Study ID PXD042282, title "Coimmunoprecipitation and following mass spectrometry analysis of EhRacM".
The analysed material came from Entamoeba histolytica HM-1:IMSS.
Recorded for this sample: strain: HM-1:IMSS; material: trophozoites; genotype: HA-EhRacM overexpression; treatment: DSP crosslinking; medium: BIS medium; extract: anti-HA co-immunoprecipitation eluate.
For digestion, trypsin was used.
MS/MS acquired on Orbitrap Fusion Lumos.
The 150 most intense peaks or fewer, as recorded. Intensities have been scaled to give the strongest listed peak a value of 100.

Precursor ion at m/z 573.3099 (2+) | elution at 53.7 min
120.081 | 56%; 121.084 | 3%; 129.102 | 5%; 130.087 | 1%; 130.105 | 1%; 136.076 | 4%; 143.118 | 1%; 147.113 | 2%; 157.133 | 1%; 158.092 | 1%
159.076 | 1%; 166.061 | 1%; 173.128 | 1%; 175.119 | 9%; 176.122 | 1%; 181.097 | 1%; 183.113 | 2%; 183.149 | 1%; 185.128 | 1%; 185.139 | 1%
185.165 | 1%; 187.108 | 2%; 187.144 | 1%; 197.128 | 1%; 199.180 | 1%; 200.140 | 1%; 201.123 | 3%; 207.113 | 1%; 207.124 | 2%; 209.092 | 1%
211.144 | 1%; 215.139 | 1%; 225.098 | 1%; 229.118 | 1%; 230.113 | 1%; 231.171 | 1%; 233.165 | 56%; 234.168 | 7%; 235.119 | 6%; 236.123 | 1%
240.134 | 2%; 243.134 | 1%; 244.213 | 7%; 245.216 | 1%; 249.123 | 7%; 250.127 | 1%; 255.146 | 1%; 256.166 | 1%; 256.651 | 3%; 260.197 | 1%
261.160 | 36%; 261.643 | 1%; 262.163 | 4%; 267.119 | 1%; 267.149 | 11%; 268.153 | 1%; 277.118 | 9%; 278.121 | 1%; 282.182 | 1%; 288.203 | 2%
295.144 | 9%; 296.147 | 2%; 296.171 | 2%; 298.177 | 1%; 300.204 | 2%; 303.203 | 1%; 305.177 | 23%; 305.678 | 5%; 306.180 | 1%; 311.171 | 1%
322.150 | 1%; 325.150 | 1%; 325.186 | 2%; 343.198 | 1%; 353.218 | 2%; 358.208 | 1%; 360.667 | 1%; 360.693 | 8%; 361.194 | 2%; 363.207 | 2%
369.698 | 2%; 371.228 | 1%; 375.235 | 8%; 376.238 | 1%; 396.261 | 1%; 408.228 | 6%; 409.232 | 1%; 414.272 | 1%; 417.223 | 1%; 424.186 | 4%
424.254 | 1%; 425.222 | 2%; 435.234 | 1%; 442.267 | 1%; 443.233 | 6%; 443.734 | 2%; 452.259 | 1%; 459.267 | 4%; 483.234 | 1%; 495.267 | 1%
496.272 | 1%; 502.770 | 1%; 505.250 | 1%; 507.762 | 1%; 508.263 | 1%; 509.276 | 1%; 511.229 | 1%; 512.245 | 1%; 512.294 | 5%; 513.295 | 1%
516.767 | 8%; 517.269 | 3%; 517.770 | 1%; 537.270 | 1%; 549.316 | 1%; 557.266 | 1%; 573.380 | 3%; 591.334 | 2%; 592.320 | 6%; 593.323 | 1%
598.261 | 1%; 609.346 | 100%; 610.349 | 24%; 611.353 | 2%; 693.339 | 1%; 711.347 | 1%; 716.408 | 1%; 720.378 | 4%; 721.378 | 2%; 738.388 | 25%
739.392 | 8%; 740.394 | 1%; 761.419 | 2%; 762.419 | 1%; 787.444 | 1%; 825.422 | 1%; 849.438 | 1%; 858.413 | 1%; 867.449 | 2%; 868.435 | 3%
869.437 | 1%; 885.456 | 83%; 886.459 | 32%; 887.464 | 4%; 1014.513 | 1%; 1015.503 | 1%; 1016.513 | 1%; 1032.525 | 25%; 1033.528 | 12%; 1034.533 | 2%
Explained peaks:
* 120.081 = imm. F
* 121.084 = imm. F isotope
* 158.092 = y1-NH3
* 173.128 = int(SI-CO)
* 175.119 = y1
* 176.122 = y1 isotope
* 183.113 = int(SI-H2O)
* 201.123 = int(SI)
* 207.124 = int(PH-CO)
* 225.098 = int(HS)
* 233.165 = a2
* 234.168 = a2 isotope
* 235.119 = int(PH)
* 236.123 = int(PH) isotope
* 249.123 = int(FE-CO)
* 250.127 = int(FE-CO) isotope
* 256.651 = y4²⁺
* 261.160 = b2
* 262.163 = b2 isotope
* 267.149 = int(FF-CO)
* 268.153 = int(FF-CO) isotope
* 277.118 = int(FE)
* 278.121 = int(FE) isotope
* 288.203 = y2
* 295.144 = int(FF)
* 296.147 = int(FF) isotope
* 296.171 = y5-H2O²⁺
* 305.177 = y5²⁺
* 305.678 = y5²⁺ isotope
* 306.180 = y5²⁺ 2nd isotope
* 322.150 = int(PHS)
* 358.208 = y3-NH3
* 360.693 = y6-H2O²⁺
* 361.194 = y6-H2O²⁺ isotope
* 369.698 = y6²⁺
* 375.235 = y3
* 376.238 = y3 isotope
* 408.228 = b3
* 409.232 = b3 isotope
* 424.186 = int(FFE)
* 435.234 = int(PHSI)
* 443.233 = y7²⁺
* 443.734 = y7²⁺ isotope
* 495.267 = y4-NH3
* 496.272 = y4-NH3 isotope
* 507.762 = y8-H2O²⁺
* 508.263 = y8-H2O²⁺ isotope
* 509.276 = a4
* 511.229 = int(FEPH)
* 512.294 = y4
* 513.295 = y4 isotope
* 516.767 = y8²⁺
* 517.269 = y8²⁺ isotope
* 517.770 = y8²⁺ 2nd isotope
* 537.270 = b4
* 591.334 = y5-H2O
* 592.320 = y5-NH3
* 593.323 = y5-NH3 isotope
* 609.346 = y5
* 610.349 = y5 isotope
* 611.353 = y5 2nd isotope
* 720.378 = y6-H2O
* 721.378 = y6-H2O isotope
* 738.388 = y6
* 739.392 = y6 isotope
* 740.394 = y6 2nd isotope
* 858.413 = b7
* 867.449 = y7-H2O
* 868.435 = y7-NH3
* 869.437 = y7-NH3 isotope
* 885.456 = y7
* 886.459 = y7 isotope
* 887.464 = y7 2nd isotope
* 1014.513 = y8-H2O
* 1015.503 = y8-NH3
* 1016.513 = y8-NH3 isotope
* 1032.525 = y8
* 1033.528 = y8 isotope
* 1034.533 = y8 2nd isotope
Peptide call: IFFEPHSIR
Match confidence: 99%
Could also be: n/a
Modifications: none | Precursor mass error: +2.0 ppm | Intensity explained: 89% | Backbone bonds with an ion: 8 of 8 | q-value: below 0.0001 | Precursor neutral mass: 1144.605 Da